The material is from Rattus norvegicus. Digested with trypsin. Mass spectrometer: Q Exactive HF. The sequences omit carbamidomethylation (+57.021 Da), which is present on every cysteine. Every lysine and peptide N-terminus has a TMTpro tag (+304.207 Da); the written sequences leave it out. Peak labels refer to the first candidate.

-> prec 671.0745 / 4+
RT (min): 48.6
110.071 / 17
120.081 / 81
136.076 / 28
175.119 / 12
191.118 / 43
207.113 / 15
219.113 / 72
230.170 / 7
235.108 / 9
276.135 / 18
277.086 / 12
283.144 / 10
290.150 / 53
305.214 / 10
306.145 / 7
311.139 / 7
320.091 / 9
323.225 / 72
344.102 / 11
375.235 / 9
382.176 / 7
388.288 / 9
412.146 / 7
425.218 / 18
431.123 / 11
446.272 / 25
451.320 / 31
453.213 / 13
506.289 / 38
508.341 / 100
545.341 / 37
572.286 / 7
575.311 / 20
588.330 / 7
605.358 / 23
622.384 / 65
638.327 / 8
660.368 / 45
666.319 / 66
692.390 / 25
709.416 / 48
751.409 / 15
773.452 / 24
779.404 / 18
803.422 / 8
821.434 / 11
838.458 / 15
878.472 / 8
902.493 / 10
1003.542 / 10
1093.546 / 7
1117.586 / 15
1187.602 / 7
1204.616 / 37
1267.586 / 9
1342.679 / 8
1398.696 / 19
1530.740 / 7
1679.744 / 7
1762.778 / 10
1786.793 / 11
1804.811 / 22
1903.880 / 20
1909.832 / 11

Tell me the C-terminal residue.
Arginine, R.

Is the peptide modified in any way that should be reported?
No, none to report.

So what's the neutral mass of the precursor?
2680.269 Da, where the mass equals 4 times (m/z − 1.00728).

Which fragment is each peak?
175.119 (y_1), 375.235 (y_3), 446.272 (y_4), 545.341 (y_5), 660.368 (y_6), 773.452 (y_7), 902.493 (y_8), 1003.542 (y_9), 1117.586 (y_10), 1204.616 (y_11), 1398.696 (y_13), 506.289 (b_2), 666.319 (b_3), 779.404 (b_4), 878.472 (b_5), 1786.793 (y_16-NH3), 1762.778 (b_13-NH3), 638.327 (a_3), 751.409 (a_4), 110.071 (H immonium), 305.214 (intact tag)

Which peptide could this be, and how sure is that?
NSCIVCNMGHSNTEIDVASLR
Confidence: high, 99%